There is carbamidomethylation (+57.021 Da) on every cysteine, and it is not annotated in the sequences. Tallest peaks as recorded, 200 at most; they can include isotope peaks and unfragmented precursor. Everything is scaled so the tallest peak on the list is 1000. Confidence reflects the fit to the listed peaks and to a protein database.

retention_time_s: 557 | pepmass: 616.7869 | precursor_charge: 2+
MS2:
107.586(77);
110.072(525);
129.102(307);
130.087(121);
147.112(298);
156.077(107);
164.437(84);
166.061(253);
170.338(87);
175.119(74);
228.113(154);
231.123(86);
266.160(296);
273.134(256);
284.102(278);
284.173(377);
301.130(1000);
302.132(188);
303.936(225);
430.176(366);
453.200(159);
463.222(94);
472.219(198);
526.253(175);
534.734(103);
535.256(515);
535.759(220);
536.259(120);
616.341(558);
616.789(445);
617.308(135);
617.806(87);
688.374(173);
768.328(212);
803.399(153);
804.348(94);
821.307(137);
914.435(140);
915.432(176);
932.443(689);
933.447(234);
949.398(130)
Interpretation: YHEDFEKHK
Probability: 99%
PTMs: none | Formula: C56H77N15O17 | Theoretical neutral mass: 1231.5622 Da | Precursor error: -2.4 ppm | Matched intensity: 71% | Bond coverage: 7 of 8 | Order not shown by the fragments: F5-E6
Marked peaks: H immonium at 110.072, y1-H2O at 129.102, y1-NH3 at 130.087, y1 at 147.112, y2-H2O at 266.160, a2 at 273.134, y2 at 284.173, b2 at 301.130, b2 13C at 302.132, b3 at 430.176, y8-H2O^2 at 526.253, b8-H2O^2 at 534.734, y8^2 at 535.256, y8^2 13C at 535.759, y8^2 13C2 at 536.259, parent^2 at 616.789, y5 at 688.374, y6 at 803.399, b6 at 821.307, y7-H2O at 914.435, y7-NH3 at 915.432, y7 at 932.443, y7 13C at 933.447, b7 at 949.398

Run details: The sample comes from Mus musculus. The peptides come from proteins digested with trypsin. Measured on Q Exactive HF (HCD).